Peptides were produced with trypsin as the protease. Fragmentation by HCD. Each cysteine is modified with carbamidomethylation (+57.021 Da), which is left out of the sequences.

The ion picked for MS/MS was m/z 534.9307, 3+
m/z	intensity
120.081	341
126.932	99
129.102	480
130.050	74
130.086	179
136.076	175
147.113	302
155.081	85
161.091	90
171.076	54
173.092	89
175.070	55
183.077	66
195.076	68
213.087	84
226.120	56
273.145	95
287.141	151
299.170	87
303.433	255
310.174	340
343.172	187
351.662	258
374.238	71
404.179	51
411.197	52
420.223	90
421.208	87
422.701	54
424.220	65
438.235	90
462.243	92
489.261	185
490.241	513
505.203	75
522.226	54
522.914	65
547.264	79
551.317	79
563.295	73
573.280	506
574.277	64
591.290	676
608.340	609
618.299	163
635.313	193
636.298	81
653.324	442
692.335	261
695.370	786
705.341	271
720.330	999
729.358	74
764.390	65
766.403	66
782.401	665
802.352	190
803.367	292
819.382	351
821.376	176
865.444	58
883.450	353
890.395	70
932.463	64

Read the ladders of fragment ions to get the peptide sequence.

Precursor: m/z 534.9307; charge: 3+; neutral mass: 1601.770 Da.

y fragments, read from the C-terminus, starting with one water and one proton (19.018):
y1 147.113: +128.095 = K
y2 310.174: +163.061 = Y
y3 438.235: +128.061 = Q
y4 551.317: +113.082 = L/I
y5 608.340: +57.023 = G
y6 695.370: +87.030 = S
y7 782.401: +87.031 = S
y8 883.450: +101.049 = T
From the final y ion to the whole peptide (MH+): 719.33 = an open gap

b fragments, read from the N-terminus, starting with one proton (1.007):
b? 343.172: +342.165 = a gap, perhaps R + W
b? 490.241: +147.069 = F
b? 591.290: +101.049 = T
b? 720.330: +129.040 = E
b? 821.376: +101.046 = T

The steps fix {342.165}FTETSSGLQYK, where a mass stands for residues that they leave open. I and L are not distinguished.

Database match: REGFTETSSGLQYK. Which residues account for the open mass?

REG accounts for the 342.165 gap (calc. 342.165).
Whole peptide: calculated 1601.769 Da, measured 1601.770.

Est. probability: 99%
Peak labels:
- 120.081: imm. F
- 129.102: y1-18
- 130.086: y1-17
- 136.076: imm. Y
- 147.113: y1
- 175.070: SS internal
- 287.141: b5-18^2
- 299.170: GLQ internal
- 310.174: y2
- 343.172: b3
- 351.662: b6-18^2
- 411.197: b7^2
- 420.223: y3-18
- 421.208: y3-17
- 438.235: y3
- 462.243: a4
- 490.241: b4
- 551.317: y4
- 563.295: a5
- 573.280: b5-18
- 574.277: b11-18^2
- 591.290: b5
- 608.340: y5
- 692.335: a6
- 695.370: y6
- 720.330: b6
- 764.390: y7-18
- 782.401: y7
- 803.367: b7-18
- 821.376: b7
- 865.444: y8-18
- 883.450: y8
- 890.395: b8-18